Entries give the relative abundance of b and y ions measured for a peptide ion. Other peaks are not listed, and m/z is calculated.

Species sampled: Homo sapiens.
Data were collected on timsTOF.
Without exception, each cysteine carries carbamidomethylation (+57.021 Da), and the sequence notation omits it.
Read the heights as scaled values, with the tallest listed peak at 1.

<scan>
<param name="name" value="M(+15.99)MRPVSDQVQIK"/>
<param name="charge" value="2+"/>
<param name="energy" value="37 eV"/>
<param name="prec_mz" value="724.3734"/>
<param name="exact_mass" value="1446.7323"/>
<masses>260.197 388.255 435.184 487.324 615.382 833.364 961.423 1013.563 1060.491 1188.550</masses>
<heights>0.85 1.00 0.70 0.41 0.62 0.95 0.32 0.30 0.50 0.55</heights>
<ann>"y2" "y3" "b3" "y4" "y5" "b7" "b8" "y9" "b9" "b10"</ann>
</scan>

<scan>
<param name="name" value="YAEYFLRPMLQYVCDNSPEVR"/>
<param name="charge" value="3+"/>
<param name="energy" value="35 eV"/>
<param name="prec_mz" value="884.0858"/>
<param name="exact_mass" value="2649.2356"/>
<masses>235.108 274.187 364.150 472.237 488.711 500.283 527.214 538.245 587.315 619.777 642.826 674.282 683.806 701.358 706.855 740.348 787.366 788.387 816.385 837.921 854.395 917.936 932.446 943.467 976.415 988.988 1062.522 1075.484 1075.987 1144.054 1189.035 1208.575 1238.547 1238.569 1244.093 1284.645 1412.703 1575.766</masses>
<heights>0.74 0.48 0.45 0.45 0.92 0.62 0.43 0.13 0.40 0.37 0.54 0.22 0.49 0.38 0.73 1.00 0.97 0.79 0.26 0.36 0.43 0.12 0.24 0.40 0.62 0.55 0.25 0.23 0.36 0.35 0.30 0.55 0.27 0.20 0.46 0.21 0.23 0.40</heights>
<ann>"b2" "y2" "b3" "b7²⁺" "y8²⁺" "y4" "b4" "y9²⁺" "y5" "y10²⁺" "b10²⁺" "b5" "y11²⁺" "y6" "b11²⁺" "y12²⁺" "b6" "b12²⁺" "y7" "b13²⁺" "y14²⁺" "b14²⁺" "y15²⁺" "b7" "y8" "y16²⁺" "y17²⁺" "y9" "b17²⁺" "y18²⁺" "b19²⁺" "y19²⁺" "y10" "b20²⁺" "y20²⁺" "b10" "b11" "b12"</ann>
</scan>

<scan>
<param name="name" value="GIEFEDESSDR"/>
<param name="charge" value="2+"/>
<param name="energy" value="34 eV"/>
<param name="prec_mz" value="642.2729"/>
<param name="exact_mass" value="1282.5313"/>
<masses>300.155 377.178 464.210 593.253 691.293 708.279 837.322 984.391 1113.433</masses>
<heights>0.38 0.31 0.63 0.47 0.32 0.49 0.58 0.35 1.00</heights>
<ann>"b3" "y3" "y4" "y5" "b6" "y6" "y7" "y8" "y9"</ann>
</scan>

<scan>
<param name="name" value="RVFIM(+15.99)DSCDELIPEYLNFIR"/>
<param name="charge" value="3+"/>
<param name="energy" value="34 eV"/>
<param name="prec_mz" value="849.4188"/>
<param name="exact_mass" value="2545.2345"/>
<masses>516.329 526.282 549.314 582.824 635.266 662.398 663.365 691.808 748.350 778.392 825.462 865.424 1025.454 1051.557 1140.481 1164.641 1269.524 1382.608</masses>
<heights>0.51 1.00 0.21 0.64 0.59 0.25 0.24 0.28 0.45 0.53 0.56 0.39 0.21 0.61 0.36 0.10 0.04 0.39</heights>
<ann>"b4" "y8²⁺" "y4" "y9²⁺" "b10²⁺" "y5" "b5" "b11²⁺" "b12²⁺" "b6" "y6" "b7" "b8" "y8" "b9" "y9" "b10" "b11"</ann>
</scan>

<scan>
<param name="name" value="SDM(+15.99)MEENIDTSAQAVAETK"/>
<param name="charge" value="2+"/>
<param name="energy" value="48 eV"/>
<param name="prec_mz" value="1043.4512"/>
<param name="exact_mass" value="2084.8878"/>
<masses>350.102 448.240 481.142 547.309 610.185 618.346 739.227 746.404 817.441 853.270 904.473 966.354 1005.521 1081.381 1120.548 1347.675</masses>
<heights>0.46 0.55 0.38 0.15 0.27 0.35 0.08 0.33 1.00 0.33 0.40 0.45 0.36 0.40 0.25 0.25</heights>
<ann>"b3" "y4" "b4" "y5" "b5" "y6" "b6" "y7" "y8" "b7" "y9" "b8" "y10" "b9" "y11" "y13"</ann>
</scan>

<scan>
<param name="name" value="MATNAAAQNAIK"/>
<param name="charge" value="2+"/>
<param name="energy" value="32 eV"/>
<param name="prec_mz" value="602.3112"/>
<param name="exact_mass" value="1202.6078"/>
<masses>203.085 260.197 304.133 331.234 418.175 445.277 489.213 560.250 573.336 644.373 715.410 759.345 786.447 873.388 900.490 944.425 1001.537 1072.575</masses>
<heights>0.30 0.23 0.04 0.25 0.18 0.25 0.26 0.30 0.53 0.76 1.00 0.10 0.49 0.29 0.50 0.17 0.13 0.06</heights>
<ann>"b2" "y2" "b3" "y3" "b4" "y4" "b5" "b6" "y5" "y6" "y7" "b8" "y8" "b9" "y9" "b10" "y10" "y11"</ann>
</scan>